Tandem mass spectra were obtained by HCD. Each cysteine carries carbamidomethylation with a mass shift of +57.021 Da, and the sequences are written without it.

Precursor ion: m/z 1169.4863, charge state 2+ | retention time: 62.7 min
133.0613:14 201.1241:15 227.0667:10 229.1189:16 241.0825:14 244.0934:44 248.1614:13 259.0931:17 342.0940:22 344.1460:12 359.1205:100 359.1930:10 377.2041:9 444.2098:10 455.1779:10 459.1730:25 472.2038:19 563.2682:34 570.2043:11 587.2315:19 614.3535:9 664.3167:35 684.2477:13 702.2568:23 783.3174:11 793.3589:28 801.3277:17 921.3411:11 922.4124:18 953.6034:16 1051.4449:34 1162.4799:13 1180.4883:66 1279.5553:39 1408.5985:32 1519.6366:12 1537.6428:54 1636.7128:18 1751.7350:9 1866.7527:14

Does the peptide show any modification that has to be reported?
The answer is no.

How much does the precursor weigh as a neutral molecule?
Mass (neutral) 2336.958 Da, computed as (m/z − 1.00728) × 2.

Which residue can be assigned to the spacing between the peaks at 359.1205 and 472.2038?
Measured gap 113.0833 versus residue mass 113.0841: a match to leucine or isoleucine (L/I).

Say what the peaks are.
{"y2 +TK": 248.1614, "y3 +E": 377.2041, "y5 +GE": 563.2682, "y6 +T": 664.3167, "y7 +E": 793.3589, "y9 +EE": 1051.4449, "y10 +E": 1180.4883, "y11 +V": 1279.5553, "y12 +E": 1408.5985, "y13 +E": 1537.6428, "y14 +V": 1636.7128, "y15 +D": 1751.7350, "y16 +D": 1866.7527, "b2 +DQ": 244.0934, "b3 +D": 359.1205, "b4 +L": 472.2038, "b5 +D": 587.2315, "b6 +D": 702.2568, "b7 +V": 801.3277, "y3-H2O": 359.1930, "y10-H2O": 1162.4799, "y13-H2O": 1519.6366, "b2-NH3": 227.0667, "b3-NH3": 342.0940, "b4-NH3": 455.1779, "b5-NH3": 570.2043, "b6-H2O": 684.2477, "b7-H2O": 783.3174, "a4": 444.2098, "internal DL-CO": 201.1241, "internal DL": 229.1189, "internal EE-H2O": 241.0825, "internal EE": 259.0931, "internal DLD": 344.1460, "internal DLDD": 459.1730}

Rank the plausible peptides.
DQDLDDVEEVEEEETGEETK
ID confidence: 0.99

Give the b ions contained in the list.
b2, b3, b4, b5, b6 and b7.

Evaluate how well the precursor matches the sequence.
Referenced to the computed m/z of 1169.4824, the error is +3.3 ppm.